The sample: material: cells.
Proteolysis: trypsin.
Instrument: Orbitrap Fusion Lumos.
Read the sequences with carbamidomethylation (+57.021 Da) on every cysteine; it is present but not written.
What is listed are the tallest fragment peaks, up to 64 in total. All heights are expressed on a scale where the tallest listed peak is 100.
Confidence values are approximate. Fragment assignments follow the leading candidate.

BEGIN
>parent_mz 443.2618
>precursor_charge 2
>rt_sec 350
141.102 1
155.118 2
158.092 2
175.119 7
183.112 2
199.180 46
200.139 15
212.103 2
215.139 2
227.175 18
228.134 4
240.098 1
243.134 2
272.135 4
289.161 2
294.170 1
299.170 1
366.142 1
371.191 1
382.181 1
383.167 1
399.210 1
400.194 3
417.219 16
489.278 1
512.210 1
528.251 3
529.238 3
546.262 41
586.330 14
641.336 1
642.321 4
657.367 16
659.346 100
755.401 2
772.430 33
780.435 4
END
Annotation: y1-NH3 158.092 | y1 175.119 | a2 199.180 | int. IE-CO 215.139 | b2 227.175 | int. IE 243.134 | y2-NH3 272.135 | y2 289.161 | int. IEQ 371.191 | y3-H2O 399.210 | y3-NH3 400.194 | y3 417.219 | y4-H2O 528.251 | y4-NH3 529.238 | y4 546.262 | y5-H2O 641.336 | y5-NH3 642.321 | y5 659.346 | y6-NH3 755.401 | y6 772.430
ID: ILIEQNR
Conf.: 99%
Not ruled out: none
Mods: none
Chemical formula: C38H68N12O12
Theoretical neutral mass: 884.5080 Da
Precursor mass error: +1.2 ppm
Explained intensity: 80%
Bonds covered: 6 of 6
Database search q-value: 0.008
Observed mass: 884.509 Da